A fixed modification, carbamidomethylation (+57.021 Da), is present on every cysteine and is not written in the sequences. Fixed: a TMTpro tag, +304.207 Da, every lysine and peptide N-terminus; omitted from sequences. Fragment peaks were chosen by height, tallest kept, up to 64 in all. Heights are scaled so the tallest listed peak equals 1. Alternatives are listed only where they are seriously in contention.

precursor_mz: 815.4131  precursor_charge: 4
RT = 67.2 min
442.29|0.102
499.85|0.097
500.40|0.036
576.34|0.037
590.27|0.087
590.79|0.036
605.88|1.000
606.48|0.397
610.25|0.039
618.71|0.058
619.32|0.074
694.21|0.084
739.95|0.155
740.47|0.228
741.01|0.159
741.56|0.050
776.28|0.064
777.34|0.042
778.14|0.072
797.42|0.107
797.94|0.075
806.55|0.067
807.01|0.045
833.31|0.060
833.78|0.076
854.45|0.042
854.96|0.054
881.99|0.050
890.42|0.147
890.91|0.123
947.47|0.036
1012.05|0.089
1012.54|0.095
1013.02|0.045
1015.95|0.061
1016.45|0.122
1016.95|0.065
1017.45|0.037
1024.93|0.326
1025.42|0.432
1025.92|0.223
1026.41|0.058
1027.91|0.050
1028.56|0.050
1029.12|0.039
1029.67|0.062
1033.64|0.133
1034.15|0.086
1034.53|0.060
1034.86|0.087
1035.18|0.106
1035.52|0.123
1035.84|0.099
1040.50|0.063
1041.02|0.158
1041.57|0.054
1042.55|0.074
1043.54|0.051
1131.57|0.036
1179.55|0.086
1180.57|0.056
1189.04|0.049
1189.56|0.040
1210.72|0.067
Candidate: DVFTCN(deam)HGPFANNPGDPDDKK, 0.90
Modified residues: deamidation on N6
Formula: C124[13C]21H219N31[15N]6O45S
Monoisotopic mass: 3257.6233 Da
Mass error: -0.0 ppm
Explained intensity: 42%
Cleavages seen: 9 of 20
Protein's organism: Streptomyces formicae
Neutral mass: 3257.623 Da
Fragment matches:
442.29|0.102 y2++
499.85|0.097 y3++
500.40|0.036 none
576.34|0.037 none
590.27|0.087 b7++
590.79|0.036 none
605.88|1.000 y5++
606.48|0.397 none
610.25|0.039 none
618.71|0.058 none
619.32|0.074 none
694.21|0.084 y14+++
739.95|0.155 y15+++
740.47|0.228 none
741.01|0.159 b10++
741.56|0.050 none
776.28|0.064 none
777.34|0.042 none
778.14|0.072 none
797.42|0.107 y9++
797.94|0.075 none
806.55|0.067 none
807.01|0.045 none
833.31|0.060 none
833.78|0.076 none
854.45|0.042 y10++
854.96|0.054 none
881.99|0.050 none
890.42|0.147 b13++ or y11++
890.91|0.123 none
947.47|0.036 none
1012.05|0.089 none
1012.54|0.095 y13++
1013.02|0.045 none
1015.95|0.061 none
1016.45|0.122 none
1016.95|0.065 none
1017.45|0.037 none
1024.93|0.326 b16++
1025.42|0.432 none
1025.92|0.223 none
1026.41|0.058 none
1027.91|0.050 none
1028.56|0.050 none
1029.12|0.039 none
1029.67|0.062 none
1033.64|0.133 none
1034.15|0.086 none
1034.53|0.060 none
1034.86|0.087 none
1035.18|0.106 none
1035.52|0.123 none
1035.84|0.099 none
1040.50|0.063 none
1041.02|0.158 y14++
1041.57|0.054 none
1042.55|0.074 b6+
1043.54|0.051 b6+ isotope
1131.57|0.036 none
1179.55|0.086 b7+
1180.57|0.056 b7+ isotope
1189.04|0.049 none
1189.56|0.040 none
1210.72|0.067 y5+

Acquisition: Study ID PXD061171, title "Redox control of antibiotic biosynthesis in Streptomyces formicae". Sample from Streptomyces formicae. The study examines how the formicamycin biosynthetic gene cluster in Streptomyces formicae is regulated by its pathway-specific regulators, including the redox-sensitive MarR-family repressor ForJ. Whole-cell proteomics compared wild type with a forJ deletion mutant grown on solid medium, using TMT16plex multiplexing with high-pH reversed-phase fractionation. Recorded for this sample: material: whole-cell biomass; medium: SFM agar; time: 5 days growth. The protein sample was treated with trypsin for digestion. For these measurements the instrument was Orbitrap Eclipse and fragmentation was done by CID. Fragment m/z values are accurate only to about 0.5.